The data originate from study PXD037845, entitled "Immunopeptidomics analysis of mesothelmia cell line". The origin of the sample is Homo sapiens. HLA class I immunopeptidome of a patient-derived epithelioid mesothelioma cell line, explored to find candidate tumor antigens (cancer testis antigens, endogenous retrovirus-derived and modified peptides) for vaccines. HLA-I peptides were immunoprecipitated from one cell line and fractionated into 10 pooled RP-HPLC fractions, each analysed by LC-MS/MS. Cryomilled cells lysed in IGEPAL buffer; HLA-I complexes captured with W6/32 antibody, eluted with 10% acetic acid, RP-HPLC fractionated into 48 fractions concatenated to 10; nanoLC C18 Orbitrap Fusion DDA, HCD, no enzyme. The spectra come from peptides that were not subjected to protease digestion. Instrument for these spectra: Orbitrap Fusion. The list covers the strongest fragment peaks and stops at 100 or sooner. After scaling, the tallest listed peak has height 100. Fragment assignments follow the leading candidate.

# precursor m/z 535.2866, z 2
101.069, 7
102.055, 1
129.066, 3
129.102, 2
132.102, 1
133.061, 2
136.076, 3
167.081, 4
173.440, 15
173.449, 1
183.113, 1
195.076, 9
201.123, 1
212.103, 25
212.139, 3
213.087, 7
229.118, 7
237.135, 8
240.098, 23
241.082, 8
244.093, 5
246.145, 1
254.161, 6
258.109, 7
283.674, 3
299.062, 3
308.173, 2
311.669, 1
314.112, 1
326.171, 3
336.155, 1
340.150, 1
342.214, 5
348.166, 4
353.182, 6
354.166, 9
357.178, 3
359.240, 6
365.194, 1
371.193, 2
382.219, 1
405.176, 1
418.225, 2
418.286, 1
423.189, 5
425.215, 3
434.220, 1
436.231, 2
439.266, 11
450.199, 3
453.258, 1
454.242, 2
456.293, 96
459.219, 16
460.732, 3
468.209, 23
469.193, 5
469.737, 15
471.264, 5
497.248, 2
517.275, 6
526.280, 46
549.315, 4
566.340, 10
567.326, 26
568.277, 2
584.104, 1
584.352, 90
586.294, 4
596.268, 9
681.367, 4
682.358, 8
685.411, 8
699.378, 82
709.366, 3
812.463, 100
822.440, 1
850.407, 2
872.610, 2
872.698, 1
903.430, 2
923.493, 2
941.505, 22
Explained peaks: [(132.102, "y1 +I"), (359.240, "y3 +RA"), (456.293, "y4 +P"), (584.352, "y5 +Q"), (699.378, "y6 +D"), (812.463, "y7 +L"), (941.505, "y8 +E"), (258.109, "b2 +QE"), (371.193, "b3 +L"), (434.220, "b7^2"), (469.737, "b8^2 +A"), (342.214, "y3-17"), (439.266, "y4-17"), (567.326, "y5-17"), (681.367, "y6-18"), (682.358, "y6-17"), (923.493, "y8-18"), (240.098, "b2-18"), (241.082, "b2-17"), (353.182, "b3-18"), (354.166, "b3-17"), (468.209, "b4-18"), (469.193, "b4-17"), (596.268, "b5-18"), (850.407, "b7-17"), (425.215, "b7-18^2"), (460.732, "b8-18^2"), (101.069, "a1"), (526.280, "precursor-18^2"), (201.123, "internal LD-28"), (229.118, "internal LD"), (244.093, "internal DQ"), (254.161, "internal PR"), (357.178, "internal LDQ"), (382.219, "internal QPR"), (453.258, "internal QPRA"), (497.248, "internal DQPR"), (102.055, "imm(E)")]
Putative IDs:
* QELDQPRAI, 0.99
Mods: none
Elemental formula: C45H76N14O16
Calculated monoisotopic mass: 1068.5564 Da
Mass error: +2.1 ppm
Share of listed intensity explained: 78%
Protein match: Low-density lipoprotein receptor-related protein 6 (LRP6, O75581)